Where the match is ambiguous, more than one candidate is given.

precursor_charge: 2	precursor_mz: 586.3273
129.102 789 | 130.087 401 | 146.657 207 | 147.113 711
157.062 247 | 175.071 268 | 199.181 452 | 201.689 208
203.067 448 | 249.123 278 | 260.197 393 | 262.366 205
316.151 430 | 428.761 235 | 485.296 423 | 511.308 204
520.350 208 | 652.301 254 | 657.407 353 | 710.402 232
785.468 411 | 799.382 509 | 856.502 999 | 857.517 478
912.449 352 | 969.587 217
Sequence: SDLAQHFLLK
P(correct): 0.99
Molecular formula: C54H86N14O15
Calculated monoisotopic mass: 1170.6397 Da
Precursor mass error: +0.3 ppm
Matched intensity: 75%
Backbone bonds with an ion: 8 of 9
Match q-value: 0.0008
Order taken from the database: S1-D2
Peak labels:
129.102 789 = y(1)-H2O | 130.087 401 = y(1)-NH3 | 146.657 207 = ? | 147.113 711 = y(1)
157.062 247 = ? | 175.071 268 = a(2) | 199.181 452 = ? | 201.689 208 = ?
203.067 448 = b(2) | 249.123 278 = ? | 260.197 393 = y(2) | 262.366 205 = ?
316.151 430 = b(3) | 428.761 235 = y(7)++ | 485.296 423 = y(8)++ | 511.308 204 = ?
520.350 208 = y(4) | 652.301 254 = b(6) | 657.407 353 = y(5) | 710.402 232 = ?
785.468 411 = y(6) | 799.382 509 = b(7) | 856.502 999 = y(7) | 857.517 478 = ?
912.449 352 = b(8) | 969.587 217 = y(8)

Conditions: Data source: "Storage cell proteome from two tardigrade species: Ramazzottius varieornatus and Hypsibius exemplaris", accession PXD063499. The study's record names Ramazzottius varieornatus and Hypsibius exemplaris. Recorded for this sample: material: storage cells; treatment: starved 48 h. The proteins had been digested by trypsin. Spectra were acquired by HCD fragmentation; the instrument was Orbitrap Exploris 480.